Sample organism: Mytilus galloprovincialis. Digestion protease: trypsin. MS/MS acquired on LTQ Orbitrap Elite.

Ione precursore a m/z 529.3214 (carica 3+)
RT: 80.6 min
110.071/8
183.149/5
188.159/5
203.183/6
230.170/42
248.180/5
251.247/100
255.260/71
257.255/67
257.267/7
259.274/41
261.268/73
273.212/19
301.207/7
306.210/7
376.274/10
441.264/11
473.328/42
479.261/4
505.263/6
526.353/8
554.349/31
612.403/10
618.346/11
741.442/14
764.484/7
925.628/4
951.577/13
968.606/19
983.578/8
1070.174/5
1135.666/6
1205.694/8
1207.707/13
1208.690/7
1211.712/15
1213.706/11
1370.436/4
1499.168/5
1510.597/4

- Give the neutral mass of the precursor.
  It comes to 1584.942 Da, via (m/z − 1.00728) × 3.

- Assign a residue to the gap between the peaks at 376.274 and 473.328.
  That is a gap of 97.054, so it matches proline (P) (residue mass 97.053).

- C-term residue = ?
  Lysine, K.

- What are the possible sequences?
  (+229.16)-AM(+15.99)GLPLERPK(+229.16) - firm, 99%

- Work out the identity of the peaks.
  230.17  whole tag
273.21  a1
301.21  b1
376.27  y1
441.26  b3-CH4SO
473.33  y2
505.26  b3
554.35  b4-CH4SO
612.40  y3-NH3
618.35  b4
741.44  y4-NH3
764.48  b6-CH4SO
951.58  y6-NH3
968.61  y6

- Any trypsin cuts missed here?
  Zero.

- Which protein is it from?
  Citrate synthase (MGAL_10B048303, A0A8B6C153), residues 445 to 454.